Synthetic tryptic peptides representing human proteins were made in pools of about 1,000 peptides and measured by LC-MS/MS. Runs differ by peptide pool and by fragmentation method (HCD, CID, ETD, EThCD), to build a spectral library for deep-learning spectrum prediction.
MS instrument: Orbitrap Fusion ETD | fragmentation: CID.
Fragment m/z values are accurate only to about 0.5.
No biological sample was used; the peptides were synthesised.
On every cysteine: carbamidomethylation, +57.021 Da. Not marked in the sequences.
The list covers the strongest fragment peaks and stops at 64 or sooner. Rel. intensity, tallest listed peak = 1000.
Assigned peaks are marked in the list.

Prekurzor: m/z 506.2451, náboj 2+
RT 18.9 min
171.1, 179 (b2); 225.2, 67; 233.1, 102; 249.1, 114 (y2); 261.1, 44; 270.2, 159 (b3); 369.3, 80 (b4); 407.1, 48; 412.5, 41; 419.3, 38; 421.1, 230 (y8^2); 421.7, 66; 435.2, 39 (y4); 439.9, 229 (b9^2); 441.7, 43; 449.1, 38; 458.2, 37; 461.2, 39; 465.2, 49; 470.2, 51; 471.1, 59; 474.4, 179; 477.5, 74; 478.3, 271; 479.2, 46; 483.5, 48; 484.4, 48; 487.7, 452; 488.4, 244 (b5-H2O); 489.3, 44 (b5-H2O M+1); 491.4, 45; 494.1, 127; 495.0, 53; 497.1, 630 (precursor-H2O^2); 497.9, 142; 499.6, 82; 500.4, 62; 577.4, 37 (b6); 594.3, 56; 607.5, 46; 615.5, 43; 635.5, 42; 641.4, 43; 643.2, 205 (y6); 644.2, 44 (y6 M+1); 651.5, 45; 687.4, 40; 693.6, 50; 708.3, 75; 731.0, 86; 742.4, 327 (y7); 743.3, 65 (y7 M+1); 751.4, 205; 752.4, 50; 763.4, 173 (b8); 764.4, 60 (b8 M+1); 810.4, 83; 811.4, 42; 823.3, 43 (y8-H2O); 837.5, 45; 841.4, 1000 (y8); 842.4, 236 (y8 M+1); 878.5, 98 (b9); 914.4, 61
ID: AVVVHAGEDD
Certainty: 99%
Modified residues: none | Formula: C42H66N12O17 | Precursor mass error: +8.7 ppm | Intensity explained: 56% | Bond coverage: 6 of 9 | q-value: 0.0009 | Observed mass: 1010.476 Da